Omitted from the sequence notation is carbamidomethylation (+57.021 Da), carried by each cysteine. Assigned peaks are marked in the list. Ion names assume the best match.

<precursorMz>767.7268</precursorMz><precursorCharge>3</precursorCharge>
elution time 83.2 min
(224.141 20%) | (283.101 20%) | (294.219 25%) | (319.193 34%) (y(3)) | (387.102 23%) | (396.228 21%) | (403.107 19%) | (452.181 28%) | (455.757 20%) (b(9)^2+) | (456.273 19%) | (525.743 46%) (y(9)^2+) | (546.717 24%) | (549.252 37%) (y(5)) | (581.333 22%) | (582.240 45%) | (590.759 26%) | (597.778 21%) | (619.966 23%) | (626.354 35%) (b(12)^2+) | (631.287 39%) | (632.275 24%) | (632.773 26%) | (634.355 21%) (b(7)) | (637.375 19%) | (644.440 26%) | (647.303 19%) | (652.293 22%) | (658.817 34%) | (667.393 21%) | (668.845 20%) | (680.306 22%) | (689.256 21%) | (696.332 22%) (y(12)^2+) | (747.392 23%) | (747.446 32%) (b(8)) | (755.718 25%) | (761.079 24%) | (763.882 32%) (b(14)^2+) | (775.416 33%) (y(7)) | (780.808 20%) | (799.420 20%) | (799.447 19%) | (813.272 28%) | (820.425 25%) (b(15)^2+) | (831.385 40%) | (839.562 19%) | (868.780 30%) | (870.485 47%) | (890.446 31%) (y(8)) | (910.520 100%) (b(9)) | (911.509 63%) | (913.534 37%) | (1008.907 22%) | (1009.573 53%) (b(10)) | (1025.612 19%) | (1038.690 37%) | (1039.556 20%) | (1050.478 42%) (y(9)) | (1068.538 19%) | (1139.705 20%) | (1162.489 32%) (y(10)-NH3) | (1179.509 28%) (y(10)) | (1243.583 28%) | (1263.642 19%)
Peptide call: VGALHGVLYVLECDLLDDTAK 99%
Mods: only the fixed ones; Monoisotopic mass: 2300.1722 Da; Error: -5.9 ppm; Share of listed intensity explained: 34%; Bond coverage: 11 of 20; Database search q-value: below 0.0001; Taxon: Homo sapiens; Precursor neutral mass: 2300.159 Da; Stretches of unproven order: V1-V7, T19-K21

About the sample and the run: Species: Homo sapiens. Recorded for this sample: material: esophagogastric junction tissue. Proteolytic enzyme: trypsin. Run on autoflex.